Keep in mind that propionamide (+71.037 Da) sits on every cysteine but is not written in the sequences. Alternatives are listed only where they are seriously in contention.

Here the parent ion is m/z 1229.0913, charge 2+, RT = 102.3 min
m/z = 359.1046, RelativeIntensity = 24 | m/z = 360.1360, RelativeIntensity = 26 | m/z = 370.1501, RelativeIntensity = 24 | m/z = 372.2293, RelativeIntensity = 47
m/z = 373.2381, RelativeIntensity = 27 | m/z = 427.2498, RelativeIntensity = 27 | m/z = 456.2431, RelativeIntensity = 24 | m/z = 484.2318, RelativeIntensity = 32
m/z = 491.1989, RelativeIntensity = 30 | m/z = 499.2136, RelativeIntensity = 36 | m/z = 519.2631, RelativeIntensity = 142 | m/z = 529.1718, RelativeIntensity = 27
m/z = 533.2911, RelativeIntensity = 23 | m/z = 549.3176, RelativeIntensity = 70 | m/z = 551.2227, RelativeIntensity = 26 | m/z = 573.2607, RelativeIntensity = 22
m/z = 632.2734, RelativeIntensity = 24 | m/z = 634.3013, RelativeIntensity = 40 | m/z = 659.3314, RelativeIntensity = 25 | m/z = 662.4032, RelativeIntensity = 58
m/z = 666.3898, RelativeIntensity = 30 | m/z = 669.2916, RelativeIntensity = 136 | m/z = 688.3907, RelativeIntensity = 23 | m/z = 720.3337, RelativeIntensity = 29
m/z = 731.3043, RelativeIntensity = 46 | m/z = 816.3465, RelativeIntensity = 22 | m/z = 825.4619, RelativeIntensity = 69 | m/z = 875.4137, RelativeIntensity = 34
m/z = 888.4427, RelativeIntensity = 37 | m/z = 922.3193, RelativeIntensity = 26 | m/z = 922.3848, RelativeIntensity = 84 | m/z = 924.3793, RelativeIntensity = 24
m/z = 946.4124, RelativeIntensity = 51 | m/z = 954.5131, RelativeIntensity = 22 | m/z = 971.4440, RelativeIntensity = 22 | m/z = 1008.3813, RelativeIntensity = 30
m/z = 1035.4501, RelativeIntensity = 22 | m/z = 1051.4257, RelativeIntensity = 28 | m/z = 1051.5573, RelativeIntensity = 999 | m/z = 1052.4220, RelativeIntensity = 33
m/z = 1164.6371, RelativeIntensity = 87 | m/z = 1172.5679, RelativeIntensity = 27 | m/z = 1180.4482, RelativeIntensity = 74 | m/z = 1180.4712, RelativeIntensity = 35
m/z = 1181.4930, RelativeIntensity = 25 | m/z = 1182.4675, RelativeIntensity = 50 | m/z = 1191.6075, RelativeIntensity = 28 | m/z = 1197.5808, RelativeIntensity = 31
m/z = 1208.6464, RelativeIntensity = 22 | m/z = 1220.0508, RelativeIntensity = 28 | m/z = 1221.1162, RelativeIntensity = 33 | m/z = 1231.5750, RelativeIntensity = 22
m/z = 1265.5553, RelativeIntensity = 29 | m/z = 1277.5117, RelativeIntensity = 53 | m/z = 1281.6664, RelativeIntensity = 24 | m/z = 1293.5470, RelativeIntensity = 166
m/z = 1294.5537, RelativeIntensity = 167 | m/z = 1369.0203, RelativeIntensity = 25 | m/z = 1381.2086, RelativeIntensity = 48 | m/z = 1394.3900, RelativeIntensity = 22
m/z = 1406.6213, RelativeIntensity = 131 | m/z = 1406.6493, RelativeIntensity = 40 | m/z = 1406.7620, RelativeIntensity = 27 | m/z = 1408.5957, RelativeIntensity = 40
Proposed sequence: (fo)-VFIMDNCEELIPEYLNFIR, probability 85%
Modifications: formylation on the N-terminus
Matched intensity: 59%
Source protein: Heat shock protein HSP 90-alpha (HSP90AA1, P07900)
Position in protein: 368-386
Precursor neutral mass: 2456.168 Da
Order not fixed by the main ion series: V1-M4, N6-C7, N16-R19
Peak annotations: y4 549.3176, y5 662.4032, y6 825.4619, y7 954.5131, y8 1051.5573, y9 1164.6371, y11 1406.7620, b4 519.2631, b5 634.3013, b7 922.3848, b8 1051.4257, b9 1180.4712, b10 1293.5470, b11 1406.6213, b6-NH3 731.3043, a10 1265.5553, b8 isotope 1052.4220, b10 isotope 1294.5537

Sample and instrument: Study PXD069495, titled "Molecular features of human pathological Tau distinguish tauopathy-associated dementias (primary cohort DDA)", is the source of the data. Taxon: Homo sapiens. Sample conditions: material: cerebral cortex; clinical group: Alzheimer disease; extract: sarkosyl-insoluble fraction. Digest: trypsin. Instrument used: timsTOF Pro.